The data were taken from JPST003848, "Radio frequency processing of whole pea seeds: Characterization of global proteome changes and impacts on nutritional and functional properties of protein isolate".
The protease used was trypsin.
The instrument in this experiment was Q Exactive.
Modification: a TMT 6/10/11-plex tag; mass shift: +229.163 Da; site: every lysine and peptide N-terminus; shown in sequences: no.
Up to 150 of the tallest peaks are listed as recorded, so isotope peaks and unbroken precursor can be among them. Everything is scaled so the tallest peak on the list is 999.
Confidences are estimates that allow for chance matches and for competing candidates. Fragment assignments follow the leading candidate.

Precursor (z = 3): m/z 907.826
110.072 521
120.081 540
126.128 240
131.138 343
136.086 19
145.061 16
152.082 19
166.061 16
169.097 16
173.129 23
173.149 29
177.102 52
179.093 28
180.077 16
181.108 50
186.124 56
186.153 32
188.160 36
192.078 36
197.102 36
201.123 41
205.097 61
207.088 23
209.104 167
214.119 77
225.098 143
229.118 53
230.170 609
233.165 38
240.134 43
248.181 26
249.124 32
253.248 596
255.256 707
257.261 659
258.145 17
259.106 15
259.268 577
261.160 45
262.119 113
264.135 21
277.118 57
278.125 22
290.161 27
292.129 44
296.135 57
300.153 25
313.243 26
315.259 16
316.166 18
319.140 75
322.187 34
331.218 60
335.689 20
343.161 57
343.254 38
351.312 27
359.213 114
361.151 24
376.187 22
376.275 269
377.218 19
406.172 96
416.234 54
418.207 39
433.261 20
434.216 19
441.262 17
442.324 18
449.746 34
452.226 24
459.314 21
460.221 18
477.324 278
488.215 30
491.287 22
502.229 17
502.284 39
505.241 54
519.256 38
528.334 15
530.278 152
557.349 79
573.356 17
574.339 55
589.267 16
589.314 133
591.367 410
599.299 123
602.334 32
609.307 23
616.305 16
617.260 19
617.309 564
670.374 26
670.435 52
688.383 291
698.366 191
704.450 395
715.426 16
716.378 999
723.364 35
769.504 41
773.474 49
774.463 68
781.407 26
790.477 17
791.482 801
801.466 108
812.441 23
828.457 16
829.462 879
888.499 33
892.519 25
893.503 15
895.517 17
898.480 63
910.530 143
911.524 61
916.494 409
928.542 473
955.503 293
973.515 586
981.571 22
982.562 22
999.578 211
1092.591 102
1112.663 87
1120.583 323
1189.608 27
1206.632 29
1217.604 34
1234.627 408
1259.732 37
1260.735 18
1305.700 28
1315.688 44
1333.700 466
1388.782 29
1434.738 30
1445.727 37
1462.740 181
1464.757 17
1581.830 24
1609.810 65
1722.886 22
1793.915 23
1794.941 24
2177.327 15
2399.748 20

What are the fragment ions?
716.378,b5
829.462,b6
791.482,y5
230.170,tag ion
973.515,b8
617.309,b4
120.081,Imm-F
110.072,Imm-H
928.542,y6
1333.700,b11
591.367,y3
916.494,b7
1234.627,b10
704.450,y4
131.138,reporter ion
1120.583,b9
955.503,b8-H2O
688.383,a5
477.324,y2
376.275,y1
126.128,reporter ion
999.578,y7
698.366,b5-H2O
1462.740,b12
209.104,int(AH)
530.278,b3
225.098,int(HS)
910.530,y6-H2O
589.314,a4
599.299,b4-H2O
359.213,b1
262.119,int(FN)
801.466,a6
1092.591,a9
406.172,int(SGFN)
1112.663,y8
214.119,int(NV)
319.140,int(GFN)
774.463,y5-NH3
1609.810,b13
898.480,b7-H2O
205.097,int(GF)
331.218,a1
277.118,int(EF)
296.135,int(AHS)
343.161,int(NVE)
186.124,int(NV-CO)
574.339,y3-NH3
416.234,b2
229.118,int(VE)
177.102,int(GF-CO)
181.108,int(AH-CO)
773.474,y5-H2O
261.160,int(FL)
1315.688,b11-H2O
292.129,int(SGF)
240.134,int(LSG-H2O)
201.123,int(LS)
502.284,a3
418.207,int(GFNV)
233.165,int(FL-CO)
1259.732,y9
197.102,int(HS-CO)
322.187,int(LAH)
1217.604,b10-NH3
888.499,a7
249.124,int(EF-CO)
1434.738,a12
1388.782,y10
1206.632,a10
1305.700,a11
452.226,int(HSLN)
173.129,int(LS-CO)
207.088,int(HS-H2O)
1793.915,b15
812.441,b6-NH3
491.287,y7-H2O^2+
981.571,y7-H2O
1722.886,b14
278.125,int(AHS-H2O)
376.187,int(VEF)
459.314,y2-H2O
1260.735,y9 13C
573.356,y3-H2O
258.145,int(LSG)
145.061,int(SG)
259.106,int(GNS)

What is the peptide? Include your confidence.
{"EGNSVLSGFNVEFLAHSLNTK": "99%"}

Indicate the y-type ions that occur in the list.
y1, y2, y3, y4, y5, y6, y7, y8, y9 and y10.

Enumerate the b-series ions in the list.
b1, b2, b3, b4, b5, b6, b7, b8, b9, b10, b11, b12, b13, b14 and b15.

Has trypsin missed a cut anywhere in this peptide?
It has none.

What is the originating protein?
Cupin type-1 domain-containing protein (KIW84_061704, A0A9D4W4Y0, Pisum sativum), residues 232 to 252 (other genes whose proteins hold it: 2).